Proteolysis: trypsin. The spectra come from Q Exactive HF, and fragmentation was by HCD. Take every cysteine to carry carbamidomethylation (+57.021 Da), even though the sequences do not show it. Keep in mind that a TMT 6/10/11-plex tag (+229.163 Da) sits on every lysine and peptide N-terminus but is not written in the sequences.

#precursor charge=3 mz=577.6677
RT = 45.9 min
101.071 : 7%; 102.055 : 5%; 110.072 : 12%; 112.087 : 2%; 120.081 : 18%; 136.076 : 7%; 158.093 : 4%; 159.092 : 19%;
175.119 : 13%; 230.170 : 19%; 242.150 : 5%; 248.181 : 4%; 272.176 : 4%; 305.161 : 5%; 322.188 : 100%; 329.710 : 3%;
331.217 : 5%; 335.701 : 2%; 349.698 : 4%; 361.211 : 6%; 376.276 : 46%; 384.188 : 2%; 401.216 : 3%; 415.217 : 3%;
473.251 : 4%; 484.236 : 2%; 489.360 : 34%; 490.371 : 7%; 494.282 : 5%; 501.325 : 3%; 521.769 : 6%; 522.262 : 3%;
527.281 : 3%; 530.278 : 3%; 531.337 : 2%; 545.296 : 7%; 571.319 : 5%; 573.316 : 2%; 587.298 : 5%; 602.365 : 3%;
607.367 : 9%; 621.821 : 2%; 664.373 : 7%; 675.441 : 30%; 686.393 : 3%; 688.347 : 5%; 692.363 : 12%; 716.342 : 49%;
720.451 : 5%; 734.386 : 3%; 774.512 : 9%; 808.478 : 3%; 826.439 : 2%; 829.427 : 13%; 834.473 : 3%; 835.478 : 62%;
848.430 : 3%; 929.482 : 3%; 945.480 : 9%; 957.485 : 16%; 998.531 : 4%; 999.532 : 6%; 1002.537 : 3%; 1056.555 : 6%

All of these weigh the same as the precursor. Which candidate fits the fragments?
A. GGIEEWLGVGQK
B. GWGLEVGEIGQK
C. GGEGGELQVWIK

Answer: C (GGEGGELQVWIK).

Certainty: 0.99
Labelled peaks:
y1 376.276
y2 489.360
y3 675.441
y4 774.512
b3 473.251
b4 530.278
b5 587.298
b6 716.342
b7 829.427
b8 957.485
b9 1056.555
y3-NH3^2 329.710
a6 688.347
imm(Q) 101.071
imm(E) 102.055
imm(W) 159.092
whole tag 230.170